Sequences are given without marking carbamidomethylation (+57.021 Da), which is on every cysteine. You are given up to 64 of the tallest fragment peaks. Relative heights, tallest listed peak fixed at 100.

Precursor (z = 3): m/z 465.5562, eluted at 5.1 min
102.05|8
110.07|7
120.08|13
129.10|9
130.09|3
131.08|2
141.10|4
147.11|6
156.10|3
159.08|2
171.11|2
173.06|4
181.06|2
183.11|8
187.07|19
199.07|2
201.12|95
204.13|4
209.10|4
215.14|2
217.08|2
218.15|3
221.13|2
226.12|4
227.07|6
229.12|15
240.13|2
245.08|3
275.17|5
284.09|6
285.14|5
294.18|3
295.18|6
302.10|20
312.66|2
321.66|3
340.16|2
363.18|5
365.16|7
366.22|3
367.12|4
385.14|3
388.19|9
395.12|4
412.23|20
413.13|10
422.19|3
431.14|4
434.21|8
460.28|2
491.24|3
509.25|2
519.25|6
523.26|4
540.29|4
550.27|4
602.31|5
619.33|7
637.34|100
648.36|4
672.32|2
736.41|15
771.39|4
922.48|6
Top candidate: DLEDGEVPQHAGK
Estimated probability: 0.99
Elemental formula: C58H91N17O23; Calculated monoisotopic mass: 1393.6474 Da; Precursor mass error: -0.4 ppm; Bond coverage: 10 of 12; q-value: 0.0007; Precursor neutral mass: 1393.647 Da
Fragment ions:
  102.05 immonium E
  110.07 immonium H
  129.10 y1-H2O
  130.09 y1-NH3
  147.11 y1
  159.08 GE-CO internal
  173.06 DG internal
  187.07 GE internal
  201.12 a2
  204.13 y2
  209.10 HA internal
  217.08 ED-CO internal
  226.12 PQ internal
  227.07 ED-H2O internal
  229.12 b2
  245.08 ED internal
  275.17 y3
  284.09 EDG-H2O internal
  302.10 EDG internal
  363.18 PQH internal
  412.23 y4
  431.14 EDGE internal
  434.21 PQHA internal
  491.24 PQHAG internal
  519.25 y10++
  523.26 y5-NH3
  540.29 y5
  637.34 y6
  736.41 y7
  922.48 y9

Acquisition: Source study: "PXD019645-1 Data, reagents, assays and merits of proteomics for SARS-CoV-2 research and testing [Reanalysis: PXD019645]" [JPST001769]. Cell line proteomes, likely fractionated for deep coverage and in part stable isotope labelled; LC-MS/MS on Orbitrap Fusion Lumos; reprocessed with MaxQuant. Protease: trypsin. Mass spectrometer used: Orbitrap Fusion Lumos.